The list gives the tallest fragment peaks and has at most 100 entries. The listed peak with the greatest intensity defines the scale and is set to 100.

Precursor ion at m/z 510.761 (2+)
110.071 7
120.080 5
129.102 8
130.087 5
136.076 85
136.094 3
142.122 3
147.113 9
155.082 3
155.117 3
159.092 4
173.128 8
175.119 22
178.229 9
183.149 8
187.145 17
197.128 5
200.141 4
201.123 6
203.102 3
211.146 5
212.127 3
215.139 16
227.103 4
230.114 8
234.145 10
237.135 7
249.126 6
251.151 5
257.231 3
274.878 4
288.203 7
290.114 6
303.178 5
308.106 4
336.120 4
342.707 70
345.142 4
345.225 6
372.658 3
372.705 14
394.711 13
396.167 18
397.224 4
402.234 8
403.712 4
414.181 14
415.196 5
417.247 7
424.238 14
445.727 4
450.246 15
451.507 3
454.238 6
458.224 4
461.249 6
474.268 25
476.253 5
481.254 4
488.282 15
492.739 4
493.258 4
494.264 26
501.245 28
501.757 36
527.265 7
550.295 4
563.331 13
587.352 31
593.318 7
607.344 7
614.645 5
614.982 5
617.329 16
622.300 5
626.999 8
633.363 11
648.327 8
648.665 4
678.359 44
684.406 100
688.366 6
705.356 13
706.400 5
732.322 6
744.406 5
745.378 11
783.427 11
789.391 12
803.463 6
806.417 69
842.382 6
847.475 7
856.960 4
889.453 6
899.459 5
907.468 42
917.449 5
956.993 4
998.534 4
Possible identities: {"EFHIPYSK": "95%"}
Monoisotopic mass: 1019.5076 Da
Share of listed intensity explained: 23%
Backbone bonds with an ion: 5 of 7
Explained peaks: y1+ at 147.11 | y2+ at 234.15 | y4+ at 494.26 | y5+ at 607.34 | y6+ at 744.41 | y6++ at 372.71 | b3+ at 414.18 | b4+ at 527.27 | y1-H2O+ at 129.10 | y1-NH3+ at 130.09 | y4-H2O+ at 476.25 | b3-H2O+ at 396.17 | a2+ at 249.13 | p-H2O++ at 501.76 | Imm-H at 110.07 | Imm-F at 120.08 | Imm-Y at 136.08
Likely co-fragmented peptide: GDYPLEAVR [z=2] - y1+ at 175.12 | b3+ at 336.12 | y3+ at 345.23 | y4+ at 474.27 | y5+ at 587.35 | y6+ at 684.41

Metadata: The protease used was trypsin. Recorded with HCD fragmentation (instrument: Orbitrap Fusion Lumos).